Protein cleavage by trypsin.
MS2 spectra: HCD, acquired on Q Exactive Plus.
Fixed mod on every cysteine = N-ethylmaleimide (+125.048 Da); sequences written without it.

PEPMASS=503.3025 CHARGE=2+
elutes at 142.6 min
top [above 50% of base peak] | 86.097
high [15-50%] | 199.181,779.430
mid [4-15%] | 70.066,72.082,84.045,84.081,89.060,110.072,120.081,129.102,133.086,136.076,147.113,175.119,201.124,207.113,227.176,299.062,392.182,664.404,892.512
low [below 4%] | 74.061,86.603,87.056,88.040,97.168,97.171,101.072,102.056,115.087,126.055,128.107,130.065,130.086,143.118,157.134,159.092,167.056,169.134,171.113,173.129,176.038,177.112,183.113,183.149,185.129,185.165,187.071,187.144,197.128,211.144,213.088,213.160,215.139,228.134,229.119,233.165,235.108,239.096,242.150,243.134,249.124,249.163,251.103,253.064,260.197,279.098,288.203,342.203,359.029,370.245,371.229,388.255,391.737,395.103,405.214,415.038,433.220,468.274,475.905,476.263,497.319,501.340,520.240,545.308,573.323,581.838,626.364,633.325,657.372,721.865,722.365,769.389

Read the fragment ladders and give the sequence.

Precursor (2+) at m/z 503.3025: neutral mass 1004.590 Da.

y ladder, read from the C-terminal end, beginning with water plus a proton (19.018):
y1 147.113: +128.095 = K
y2 260.197: +113.084 = L/I
y3 388.255: +128.058 = Q
y4 501.340: +113.085 = L/I
y5 664.404: +163.064 = Y
y6 779.430: +115.026 = D
y7 892.512: +113.082 = L/I
From: last y ion; to: whole peptide (MH+); difference: 113.09 = L/I

b ladder from the N-terminus, baseline proton = 1.007:
b2 227.176: +226.169 = perhaps L/I + L/I
b3 342.203: +115.027 = D

We match the spectrum to LIDYLQLK, calculated mass 1004.591 Da. Note that the steps do not separate L from I.

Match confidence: 0.99
Peak assignments: 86.097 immonium L/I, 199.181 a2, 779.430 y6, 129.102 y1-H2O, 227.176 b2, 84.081 immonium K-NH3, 136.076 immonium Y, 664.404 y5, 147.113 y1, 84.045 immonium Q-NH3, 392.182 internal IDY, 201.124 internal ID-CO, 892.512 y7, 279.098 internal DY, 101.072 immonium Q, 520.240 internal DYLQ, 242.150 internal LQ, 260.197 y2, 130.086 y1-NH3, 388.255 y3, 501.340 y4, 371.229 y3-NH3, 229.119 internal ID, 88.040 immonium D, 251.103 internal DY-CO, 342.203 b3, 405.214 internal YLQ, 370.245 y3-H2O